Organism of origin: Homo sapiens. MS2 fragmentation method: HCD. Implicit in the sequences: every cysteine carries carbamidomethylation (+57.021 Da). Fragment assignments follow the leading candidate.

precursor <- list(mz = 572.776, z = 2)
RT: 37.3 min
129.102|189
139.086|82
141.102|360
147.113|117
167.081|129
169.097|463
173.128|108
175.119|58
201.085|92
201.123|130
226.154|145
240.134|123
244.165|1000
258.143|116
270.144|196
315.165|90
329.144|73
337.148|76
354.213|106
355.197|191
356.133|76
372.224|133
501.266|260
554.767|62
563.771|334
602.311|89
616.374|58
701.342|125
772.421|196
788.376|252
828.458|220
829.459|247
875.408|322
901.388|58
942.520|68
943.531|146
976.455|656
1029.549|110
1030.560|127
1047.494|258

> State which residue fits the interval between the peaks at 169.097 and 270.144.
The difference is 101.047, which corresponds to threonine (T), residue mass 101.048.

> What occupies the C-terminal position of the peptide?
Residue: lysine (K).

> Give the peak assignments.
147.11: y1
244.17: y2
372.22: y3
501.27: y4
701.34: y6
788.38: y7
875.41: y8
976.46: y9
1047.49: y10
169.10: b2
270.14: b3
901.39: b9
129.10: y1-H2O
226.15: y2-H2O
354.21: y3-H2O
355.20: y3-NH3
141.10: a2
563.77: parent-H2O^2
201.09: EA internal
329.14: AEQ internal

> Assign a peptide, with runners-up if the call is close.
PATSSEAEQPK [99%]

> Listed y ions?
y1, y2, y3, y4, y6, y7, y8, y9 and y10.